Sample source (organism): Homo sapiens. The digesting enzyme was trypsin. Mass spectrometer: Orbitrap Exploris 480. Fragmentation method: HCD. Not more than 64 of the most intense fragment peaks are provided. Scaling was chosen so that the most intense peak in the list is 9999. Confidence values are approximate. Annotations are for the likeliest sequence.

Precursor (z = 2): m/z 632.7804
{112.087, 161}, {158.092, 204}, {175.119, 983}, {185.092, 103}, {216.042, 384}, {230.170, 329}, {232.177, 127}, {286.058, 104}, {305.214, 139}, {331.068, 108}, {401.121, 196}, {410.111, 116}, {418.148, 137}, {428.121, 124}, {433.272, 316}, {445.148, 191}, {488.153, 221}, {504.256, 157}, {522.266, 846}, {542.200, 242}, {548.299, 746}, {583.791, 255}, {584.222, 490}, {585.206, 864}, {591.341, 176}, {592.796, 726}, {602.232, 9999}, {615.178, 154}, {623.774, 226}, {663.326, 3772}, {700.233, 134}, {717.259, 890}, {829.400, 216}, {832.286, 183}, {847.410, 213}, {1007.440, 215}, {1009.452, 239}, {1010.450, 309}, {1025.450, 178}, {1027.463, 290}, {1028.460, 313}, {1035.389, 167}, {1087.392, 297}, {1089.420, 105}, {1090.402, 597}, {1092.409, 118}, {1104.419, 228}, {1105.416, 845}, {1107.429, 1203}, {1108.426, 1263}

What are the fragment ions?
[(112.087, "immonium R-NH3"), (158.092, "y1-NH3"), (175.119, "y1"), (185.092, "int PS"), (216.042, "immonium Y(ph)"), (305.214, "intact tag"), (331.068, "int SY[Phospho]"), (401.121, "y2-NH3"), (410.111, "int PSY[Phospho]-H2O"), (418.148, "y2"), (428.121, "int PSY[Phospho]"), (433.272, "b1"), (488.153, "y3-NH3"), (548.299, "b2"), (583.791, "precursor-H3PO4^2"), (584.222, "y4-H2O"), (585.206, "y4-NH3"), (602.232, "y4"), (623.774, "precursor-H2O^2"), (663.326, "b3"), (700.233, "y5-NH3"), (717.259, "y5"), (829.400, "b5-H2O"), (832.286, "y6"), (847.410, "b5")]

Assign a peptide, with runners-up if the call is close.
[TMTpro]-QDDPSY[Phospho]R
Posterior probability: 99%
Next best: nothing close

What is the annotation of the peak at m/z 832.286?
The ion y6 gives the peak at m/z 832.286; it corresponds to the last 6 residues (DDPSYR), charge 1+.

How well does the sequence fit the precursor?
The calculated m/z equals 632.7801; accordingly, the error equals +0.4 ppm.

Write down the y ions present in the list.
y1, y2, y4, y5 and y6.

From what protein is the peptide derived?
Catenin beta-1 (CTNNB1, P35222), residues 711 to 717.